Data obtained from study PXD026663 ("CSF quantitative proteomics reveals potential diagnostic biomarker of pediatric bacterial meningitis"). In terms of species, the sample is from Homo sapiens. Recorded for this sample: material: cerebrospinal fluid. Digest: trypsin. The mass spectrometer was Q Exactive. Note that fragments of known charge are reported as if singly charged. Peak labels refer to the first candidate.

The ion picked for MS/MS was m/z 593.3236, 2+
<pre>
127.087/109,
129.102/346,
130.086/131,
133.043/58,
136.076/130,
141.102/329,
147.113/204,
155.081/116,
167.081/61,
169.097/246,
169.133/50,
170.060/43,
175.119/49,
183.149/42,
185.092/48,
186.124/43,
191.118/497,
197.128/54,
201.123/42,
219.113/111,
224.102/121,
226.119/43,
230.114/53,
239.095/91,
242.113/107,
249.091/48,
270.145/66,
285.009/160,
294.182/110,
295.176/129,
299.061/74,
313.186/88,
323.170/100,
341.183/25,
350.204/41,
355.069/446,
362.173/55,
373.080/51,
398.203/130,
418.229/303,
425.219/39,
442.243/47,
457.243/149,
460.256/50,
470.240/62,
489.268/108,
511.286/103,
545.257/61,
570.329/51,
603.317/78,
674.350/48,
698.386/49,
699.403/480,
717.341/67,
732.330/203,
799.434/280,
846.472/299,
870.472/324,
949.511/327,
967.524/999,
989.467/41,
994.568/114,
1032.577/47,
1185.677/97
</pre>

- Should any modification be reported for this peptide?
  No reportable modification.

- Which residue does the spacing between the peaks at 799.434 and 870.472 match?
  The distance between the peaks is 71.038, which fits the residue mass of alanine (A), 71.037.

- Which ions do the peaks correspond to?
  129.102 is y1-H2O+, 130.086 is y1-NH3+, 136.076 is Y immonium, 147.113 is y1+, 191.118 is a2+, 219.113 is b2+, 270.145 is int PAT, 294.182 is y2+, 341.183 is y5-NH3++, 398.203 is int PATQ, 457.243 is y3+, 470.240 is b5-H2O+, 511.286 is int PATQI, 570.329 is y4+, 674.350 is int PATQIY, 698.386 is y5+, 799.434 is y6+, 870.472 is y7+, 949.511 is y8-H2O+, 967.524 is y8+

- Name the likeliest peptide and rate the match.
  1. AFPATQIYFK: 90%

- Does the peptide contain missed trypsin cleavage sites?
  No site was missed.